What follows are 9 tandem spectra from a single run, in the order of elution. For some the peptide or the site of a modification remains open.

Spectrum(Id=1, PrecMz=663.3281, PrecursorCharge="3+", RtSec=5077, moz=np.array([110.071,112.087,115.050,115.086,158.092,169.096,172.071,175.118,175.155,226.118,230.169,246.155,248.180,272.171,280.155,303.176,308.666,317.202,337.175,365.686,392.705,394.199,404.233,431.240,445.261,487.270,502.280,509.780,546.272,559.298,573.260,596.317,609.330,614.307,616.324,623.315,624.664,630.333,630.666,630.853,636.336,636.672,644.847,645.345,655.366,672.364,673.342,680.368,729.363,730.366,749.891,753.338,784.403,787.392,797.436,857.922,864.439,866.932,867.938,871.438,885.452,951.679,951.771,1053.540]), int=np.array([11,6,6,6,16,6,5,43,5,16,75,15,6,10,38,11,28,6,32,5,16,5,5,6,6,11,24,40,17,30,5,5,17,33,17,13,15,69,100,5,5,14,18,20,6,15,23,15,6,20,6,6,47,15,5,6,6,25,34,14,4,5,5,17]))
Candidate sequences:
- (+229.16)-SGGDK(+229.16)DAAGAAT(+79.97)GGSAR with an M+1 precursor [0.85]
- (+229.16)-SGGDK(+229.16)DAAGAATGGS(+79.97)AR with an M+1 precursor [0.15]
The peaks do not settle the modification site.
Modified residues: a TMT 6/10/11-plex tag on the N-terminus, a TMT 6/10/11-plex tag on K5 and phosphorylation on T12 | Formula: C71[13C]8H134N23[15N]2O32P | Explained intensity: 47% | Cleavages seen: 9 of 16 | From protein: Heterokaryon incompatibility domain-containing protein (CHLRE_05g245500v5, A0A2K3DS71) | Protein positions: 298-314
Explained peaks for the first candidate:
y1 175.12
y2 246.16
b1 317.20
b3 431.24
b4 546.27
b6++ 509.78
b9++ 609.33
b10++ 644.85
b11++ 680.37
y1-NH3 158.09
y9-H3PO4 729.36
y11-H3PO4 871.44
y13-H3PO4++ 672.36
b10-NH3++ 636.34
precursor-H3PO4+++ 630.33
R-NH3 immonium 112.09
intact tag 230.17
precursor-H3PO4+++ isotope 630.67
b10++ isotope 645.35
y9-H3PO4 isotope 730.37

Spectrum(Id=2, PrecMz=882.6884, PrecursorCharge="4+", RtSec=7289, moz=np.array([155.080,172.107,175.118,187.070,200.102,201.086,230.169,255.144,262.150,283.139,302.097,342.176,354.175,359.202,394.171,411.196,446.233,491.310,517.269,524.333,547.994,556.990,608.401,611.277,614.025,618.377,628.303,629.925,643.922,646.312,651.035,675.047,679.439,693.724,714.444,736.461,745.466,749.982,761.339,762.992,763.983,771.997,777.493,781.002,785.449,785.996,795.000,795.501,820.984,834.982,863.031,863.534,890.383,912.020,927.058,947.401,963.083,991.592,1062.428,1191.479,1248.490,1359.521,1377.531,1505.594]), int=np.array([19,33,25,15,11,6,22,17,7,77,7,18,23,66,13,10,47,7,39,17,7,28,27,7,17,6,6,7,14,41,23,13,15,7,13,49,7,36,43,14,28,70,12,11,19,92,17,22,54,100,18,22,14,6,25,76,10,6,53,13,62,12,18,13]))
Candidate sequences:
- (+229.16)-T(+79.97)K(+229.16)K(+229.16)TSAAGGVPGQAGAEGEDGEDEASPSR with an M+1 precursor [0.60]
- (+229.16)-TK(+229.16)K(+229.16)TS(+79.97)AAGGVPGQAGAEGEDGEDEASPSR with an M+1 precursor [0.25]
- (+229.16)-TK(+229.16)K(+229.16)T(+79.97)SAAGGVPGQAGAEGEDGEDEASPSR with an M+1 precursor [0.15]
The peaks do not settle the modification site.
From protein: Flagellar associated protein (CHLRE_02g077600v5, A0A2K3E0D7) | Protein positions: 1800-1828
Explained peaks for the first candidate:
y1 175.12
y2 262.15
y3 359.20
y4 446.23
y5 517.27
y6 646.31
y7 761.34
y8 890.38
y9 947.40
y10 1062.43
y11 1191.48
y12 1248.49
y13 1377.53
y15 1505.59
b9++ 785.45
b10++ 834.98
b10+++ 556.99
b12++ 912.02
b13+++ 651.04
b15+++ 693.72
y3-NH3 342.18
y6-H2O 628.30
y13-H2O 1359.52
b5-H3PO4++ 608.40
b6-H3PO4++ 643.92
b7-H3PO4++ 679.44
b9-H3PO4++ 736.46
b10-H3PO4++ 786.00
b12-H3PO4++ 863.03
b13-H3PO4++ 927.06
internal PG 155.08
internal QA-CO 172.11
internal EG 187.07
internal QA 200.10
internal AE 201.09
internal PGQ 283.14
internal GED 302.10
internal PGQA 354.18
internal PGQAG 411.20
intact tag 230.17
b12-H3PO4++ isotope 863.53

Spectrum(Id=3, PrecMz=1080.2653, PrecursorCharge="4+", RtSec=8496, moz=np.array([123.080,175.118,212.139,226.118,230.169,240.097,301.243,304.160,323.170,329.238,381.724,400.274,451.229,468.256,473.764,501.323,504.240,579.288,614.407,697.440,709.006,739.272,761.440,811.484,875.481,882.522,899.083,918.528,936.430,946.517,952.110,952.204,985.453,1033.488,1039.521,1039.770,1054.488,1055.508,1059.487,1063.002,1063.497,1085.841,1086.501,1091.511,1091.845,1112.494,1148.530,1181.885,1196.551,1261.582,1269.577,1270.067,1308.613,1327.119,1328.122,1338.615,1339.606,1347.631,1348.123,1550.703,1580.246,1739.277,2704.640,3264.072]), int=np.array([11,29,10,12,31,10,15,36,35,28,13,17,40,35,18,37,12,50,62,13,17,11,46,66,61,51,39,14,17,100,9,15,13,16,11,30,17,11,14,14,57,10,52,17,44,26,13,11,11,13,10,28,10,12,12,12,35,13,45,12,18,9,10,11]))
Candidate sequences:
- (+229.16)-VATLM(+15.99)NAPPQQQPGGATADGGVRQS(+79.97)QSGRAPEEAEAEER with an M+2 precursor [0.45]
- (+229.16)-VATLM(+15.99)NAPPQQQPGGATADGGVRQSQS(+79.97)GRAPEEAEAEER with an M+2 precursor [0.45]
The peaks do not settle the modification site.
From protein: Uncharacterized protein (CHLRE_01g022750v5, A0A2K3E663) | Protein positions: 494-532
Explained peaks for the first candidate:
y1 175.12
y2 304.16
y4 504.24
b1 329.24
b2 400.27
b3 501.32
b4 614.41
b5 761.44
b6 875.48
b7 946.52
y10-H2O 1112.49
y11-NH3 1269.58
y20-H3PO4++ 1063.00
y27-H3PO4++ 1347.63
b5-CH4SO 697.44
b6-CH4SO 811.48
b7-CH4SO 882.52
a1 301.24
a7 918.53
internal PPQ 323.17
internal PPQQ 451.23
internal PPQQQ 579.29
intact tag 230.17
y20-H3PO4++ isotope 1063.50
y27-H3PO4++ isotope 1348.12

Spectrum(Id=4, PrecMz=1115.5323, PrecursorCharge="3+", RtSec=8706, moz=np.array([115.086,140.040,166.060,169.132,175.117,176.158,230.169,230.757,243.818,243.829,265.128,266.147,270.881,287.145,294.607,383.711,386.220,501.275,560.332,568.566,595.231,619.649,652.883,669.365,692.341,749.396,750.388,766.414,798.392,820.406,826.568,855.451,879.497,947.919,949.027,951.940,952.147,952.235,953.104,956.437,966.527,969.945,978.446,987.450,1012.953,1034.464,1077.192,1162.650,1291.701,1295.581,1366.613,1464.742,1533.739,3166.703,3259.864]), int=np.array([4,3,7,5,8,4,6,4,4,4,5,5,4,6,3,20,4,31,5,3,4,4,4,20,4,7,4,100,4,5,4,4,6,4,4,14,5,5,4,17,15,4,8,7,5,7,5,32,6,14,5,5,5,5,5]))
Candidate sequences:
- (+229.16)-SSRPNTS(+79.97)GGGAAEQQGSGDEPVSLPPAPGATR [0.60]
- (+229.16)-SSRPNT(+79.97)SGGGAAEQQGSGDEPVSLPPAPGATR [0.15]
- (+229.16)-S(+79.97)SRPNTSGGGAAEQQGSGDEPVSLPPAPGATR [0.05]
The peaks do not settle the modification site.
From protein: Uncharacterized protein (CHLRE_03g185150v5, A8IRJ4) | Protein positions: 78-109
Explained peaks for the first candidate:
y1 175.12
y5 501.28
y7 669.37
y8 766.41
y8++ 383.71
y9 879.50
y10 966.53
y12 1162.65
y13 1291.70
b3 560.33
b5++ 386.22
y8-NH3 749.40
y16-NH3 1533.74
b6-NH3 855.45
b13-H3PO4++ 692.34
b15-H3PO4++ 820.41
b19-H3PO4++ 978.45
internal PPA 266.15
intact tag 230.17

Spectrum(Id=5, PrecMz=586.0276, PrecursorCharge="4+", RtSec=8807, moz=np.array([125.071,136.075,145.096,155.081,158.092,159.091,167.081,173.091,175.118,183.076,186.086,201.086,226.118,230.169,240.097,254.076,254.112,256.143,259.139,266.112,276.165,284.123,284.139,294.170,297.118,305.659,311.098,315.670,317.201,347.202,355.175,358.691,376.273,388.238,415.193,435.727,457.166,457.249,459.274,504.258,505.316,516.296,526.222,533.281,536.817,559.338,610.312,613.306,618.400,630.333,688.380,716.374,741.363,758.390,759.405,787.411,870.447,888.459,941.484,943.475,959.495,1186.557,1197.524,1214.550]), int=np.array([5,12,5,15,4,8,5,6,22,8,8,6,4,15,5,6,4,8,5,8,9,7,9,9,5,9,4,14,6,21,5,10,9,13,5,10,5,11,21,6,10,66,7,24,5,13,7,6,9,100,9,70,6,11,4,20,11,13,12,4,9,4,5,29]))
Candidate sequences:
- (+229.16)-SAAGAEATAPS(+79.97)SSGQQPWATR with an M+1 precursor [0.35]
- (+229.16)-SAAGAEATAPSSS(+79.97)GQQPWATR with an M+1 precursor [0.35]
- (+229.16)-SAAGAEATAPSS(+79.97)SGQQPWATR with an M+1 precursor [0.30]
The peaks do not settle the modification site.
From protein: Uncharacterized protein (CHLRE_08g375050v5, A8IZF3) | Protein positions: 58-78
Explained peaks for the first candidate:
y1 175.12
y2 276.17
y3 347.20
y4 533.28
y5 630.33
y5++ 315.67
y6 758.39
y8 943.48
b1 317.20
b2 388.24
b3 459.27
b4 516.30
b6 716.37
b7 787.41
b8 888.46
b9 959.50
y1-NH3 158.09
y2-NH3 259.14
y5-NH3 613.31
y6-NH3 741.36
y11-H3PO4 1186.56
b8-H2O 870.45
b9-H2O 941.48
a6 688.38
internal AT-CO 145.10
internal AT-H2O 155.08
internal AT 173.09
internal AE-H2O 183.08
internal GQ 186.09
internal AE 201.09
internal QP 226.12
internal PW-CO 256.14
internal PW 284.14
internal PWA 355.18
W immonium 159.09
intact tag 230.17

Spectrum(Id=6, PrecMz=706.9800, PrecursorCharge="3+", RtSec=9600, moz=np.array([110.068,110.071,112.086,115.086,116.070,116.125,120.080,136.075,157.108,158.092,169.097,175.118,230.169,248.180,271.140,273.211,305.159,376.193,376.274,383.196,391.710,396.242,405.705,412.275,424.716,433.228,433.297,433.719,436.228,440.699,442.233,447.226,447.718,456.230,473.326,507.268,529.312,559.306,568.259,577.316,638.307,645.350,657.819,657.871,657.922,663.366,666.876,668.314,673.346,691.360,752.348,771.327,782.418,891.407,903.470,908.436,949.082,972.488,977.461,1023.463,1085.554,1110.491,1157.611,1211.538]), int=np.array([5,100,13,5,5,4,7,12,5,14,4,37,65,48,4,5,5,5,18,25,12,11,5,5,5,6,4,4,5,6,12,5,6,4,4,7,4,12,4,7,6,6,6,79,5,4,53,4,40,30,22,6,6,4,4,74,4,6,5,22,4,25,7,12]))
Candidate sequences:
- (+229.16)-PSYNHT(+79.97)SN(+0.98)GVNMANFR [0.90]
Modified residues: a TMT 6/10/11-plex tag on the N-terminus, phosphorylation on T6 and deamidation on N8 | Formula: C84[13C]4H133N25[15N]O31PS | Explained intensity: 57% | Cleavages seen: 10 of 15 | From protein: Tektin (CHLREDRAFT_24358, A8J8F6) | Protein positions: 2-17
Explained peaks:
y1 175.12
y3 436.23
y4 507.27
y5 638.31
y6 752.35
y8 908.44
y9 1023.46
y10 1110.49
b3 577.32
b4 691.36
y1-H2O 157.11
y1-NH3 158.09
y2-NH3 305.16
y8-NH3 891.41
b2-H2O 396.24
b3-H2O 559.31
b4-H2O 673.35
b5-H2O++ 405.71
b6-H3PO4++ 456.23
a4 663.37
internal GVN 271.14
H immonium 110.07
R-NH3 immonium 112.09
F immonium 120.08
Y immonium 136.08
intact tag 230.17

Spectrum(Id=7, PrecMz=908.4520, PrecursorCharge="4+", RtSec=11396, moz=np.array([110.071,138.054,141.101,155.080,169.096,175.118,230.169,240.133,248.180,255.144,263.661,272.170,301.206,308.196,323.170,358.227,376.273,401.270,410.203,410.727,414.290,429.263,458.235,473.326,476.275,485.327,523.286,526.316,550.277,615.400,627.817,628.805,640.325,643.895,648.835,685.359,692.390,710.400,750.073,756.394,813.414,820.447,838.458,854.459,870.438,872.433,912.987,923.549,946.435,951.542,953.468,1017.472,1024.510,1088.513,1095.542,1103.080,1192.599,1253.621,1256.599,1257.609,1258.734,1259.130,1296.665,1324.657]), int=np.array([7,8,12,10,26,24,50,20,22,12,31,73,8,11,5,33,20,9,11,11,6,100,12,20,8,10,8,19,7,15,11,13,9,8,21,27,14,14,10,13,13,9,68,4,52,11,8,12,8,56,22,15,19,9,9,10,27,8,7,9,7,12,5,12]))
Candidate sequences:
- (+229.16)-QAPPSQLPPLPS(+79.97)HQDLNATAPAAM(+15.99)GGAGGLGEPR with an M+2 precursor [0.50]
- (+229.16)-QAPPSQLPPLPSHQDLNAT(+79.97)APAAM(+15.99)GGAGGLGEPR with an M+2 precursor [0.50]
The peaks do not settle the modification site.
Explained peaks for the first candidate:
y1 175.12
y2 272.17
y4 458.24
y7 685.36
y8 756.39
y9 813.41
y10 870.44
y11 1017.47
y12 1088.51
y14 1256.60
y14++ 628.81
b1 358.23
b2 429.26
b3 526.32
b5 710.40
b6 838.46
b7 951.54
b10 1258.73
y2-NH3 255.14
y12-CH4SO 1024.51
y13-CH4SO 1095.54
y14-CH4SO 1192.60
b5-H2O 692.39
b6-H2O 820.45
a2 401.27
a7 923.55
internal AP-CO 141.10
internal AP 169.10
internal APA 240.13
internal LPP 308.20
internal PPSQ 410.20
internal PPSQL 523.29
H immonium 110.07
intact tag 230.17
y14 isotope 1257.61

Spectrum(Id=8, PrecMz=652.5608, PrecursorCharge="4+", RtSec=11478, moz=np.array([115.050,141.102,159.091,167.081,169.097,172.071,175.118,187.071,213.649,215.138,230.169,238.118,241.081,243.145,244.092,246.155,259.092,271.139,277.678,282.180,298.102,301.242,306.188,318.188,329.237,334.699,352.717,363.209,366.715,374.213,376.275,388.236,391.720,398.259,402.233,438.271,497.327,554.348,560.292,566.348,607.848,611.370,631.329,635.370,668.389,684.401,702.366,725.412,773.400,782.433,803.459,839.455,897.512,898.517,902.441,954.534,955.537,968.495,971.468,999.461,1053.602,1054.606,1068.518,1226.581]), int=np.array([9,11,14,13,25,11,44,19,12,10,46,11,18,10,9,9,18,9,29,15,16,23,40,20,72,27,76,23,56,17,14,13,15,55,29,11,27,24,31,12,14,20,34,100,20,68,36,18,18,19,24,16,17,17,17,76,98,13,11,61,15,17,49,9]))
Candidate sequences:
- (+229.16)-VPAGGGGGGEEELTPS(+79.97)EAAAWQAR with an M+1 precursor [0.95]
Modified residues: a TMT 6/10/11-plex tag on the N-terminus and phosphorylation on S16 | Formula: C105[13C]4H170N30[15N]O41P | Explained intensity: 35% | Cleavages seen: 18 of 23 | From protein: Uncharacterized protein (CHLRE_13g563006v5, A0A2K3CZ20) | Protein positions: 556-579
Explained peaks:
y1 175.12
y2 246.16
y3 374.21
y4 560.29
y5 631.33
y6 702.37
y7 773.40
y8 902.44
b1 329.24
b3 497.33
b4 554.35
b5 611.37
b6 668.39
b7 725.41
b8 782.43
b9 839.46
b10 968.50
b12 1226.58
y9-H3PO4 971.47
y10-H3PO4 1068.52
a1 301.24
internal GGG 172.07
internal GGE 244.09
W immonium 159.09
intact tag 230.17

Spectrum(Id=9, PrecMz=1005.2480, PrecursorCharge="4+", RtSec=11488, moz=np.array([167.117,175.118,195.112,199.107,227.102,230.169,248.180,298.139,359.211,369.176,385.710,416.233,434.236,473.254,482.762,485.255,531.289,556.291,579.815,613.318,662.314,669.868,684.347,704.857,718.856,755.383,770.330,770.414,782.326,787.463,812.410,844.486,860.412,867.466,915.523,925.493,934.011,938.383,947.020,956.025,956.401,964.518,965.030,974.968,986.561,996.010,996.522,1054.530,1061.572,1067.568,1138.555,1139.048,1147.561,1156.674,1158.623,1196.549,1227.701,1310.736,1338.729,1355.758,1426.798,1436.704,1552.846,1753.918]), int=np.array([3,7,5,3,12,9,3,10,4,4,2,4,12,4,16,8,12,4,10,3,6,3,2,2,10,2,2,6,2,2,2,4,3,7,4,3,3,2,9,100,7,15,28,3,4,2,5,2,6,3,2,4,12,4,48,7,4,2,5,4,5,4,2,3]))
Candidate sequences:
- (+229.16)-QDSVRS(+79.97)NVQLPGETGAGAEADPEAAVPPPPPLQQER with an M+1 precursor [0.55]
- (+229.16)-QDS(+79.97)VRSNVQLPGETGAGAEADPEAAVPPPPPLQQER with an M+1 precursor [0.35]
The peaks do not settle the modification site.
From protein: MIR domain-containing protein (CHLRE_16g665450v5, A0A2K3CTW4) | Protein positions: 2269-2304
Explained peaks for the first candidate:
y1 175.12
y6 770.41
y6++ 385.71
y7 867.47
y7++ 434.24
y8 964.52
y8++ 482.76
y9 1061.57
y9++ 531.29
y10 1158.62
y10++ 579.82
b2 473.25
b9++ 662.31
b10 1436.70
b10++ 718.86
b13++ 860.41
b16++ 974.97
b21++ 1196.55
b10-H3PO4 1338.73
b10-H3PO4++ 669.87
b19-H3PO4++ 1054.53
b21-H3PO4++ 1147.56
internal PP-CO 167.12
internal PP 195.11
internal PE-CO 199.11
internal PE 227.10
internal PEA 298.14
internal PEAA 369.18
intact tag 230.17

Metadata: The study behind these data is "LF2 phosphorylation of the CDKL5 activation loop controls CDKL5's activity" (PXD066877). The sample is from Chlamydomonas reinhardtii. Conditions of this sample: method: TMT 6-plex, Q Exactive Plus. The digestion used trypsin. The data were collected using HCD fragmentation.